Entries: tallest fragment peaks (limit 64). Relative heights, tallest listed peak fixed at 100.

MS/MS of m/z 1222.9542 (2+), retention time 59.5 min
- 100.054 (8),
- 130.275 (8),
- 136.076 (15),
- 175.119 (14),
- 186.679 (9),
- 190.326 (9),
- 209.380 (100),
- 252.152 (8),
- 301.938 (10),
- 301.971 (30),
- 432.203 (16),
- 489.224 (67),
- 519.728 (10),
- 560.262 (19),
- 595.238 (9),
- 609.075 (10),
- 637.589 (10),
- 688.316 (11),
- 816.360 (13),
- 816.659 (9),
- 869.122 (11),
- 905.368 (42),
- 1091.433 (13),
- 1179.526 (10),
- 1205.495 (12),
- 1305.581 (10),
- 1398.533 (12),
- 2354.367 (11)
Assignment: YGYC(+57.02)GTTDEFC(+57.02)GEGC(+57.02)QAGPC(+57.02)R (90%)
Error: +0.5 ppm; Explained intensity: 41%; Bond coverage: 8 of 20; Order taken from the database: Y1-E9, F10-C11, G12-E13, G14-C15, P19-C20
Assigned peaks:
m/z 175.12: y1
m/z 432.20: y3
m/z 489.22: y4
m/z 560.26: y5
m/z 688.32: y6
m/z 905.37: y8
m/z 1091.43: y10
m/z 1398.53: y12
m/z 136.08: imm. Y

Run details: The sample was obtained from Arabidopsis thaliana. The sample: strain: Columbia-0; genotype: wild type. Protein digestion was performed with trypsin. The spectra come from Q Exactive HF, and fragmentation was by HCD.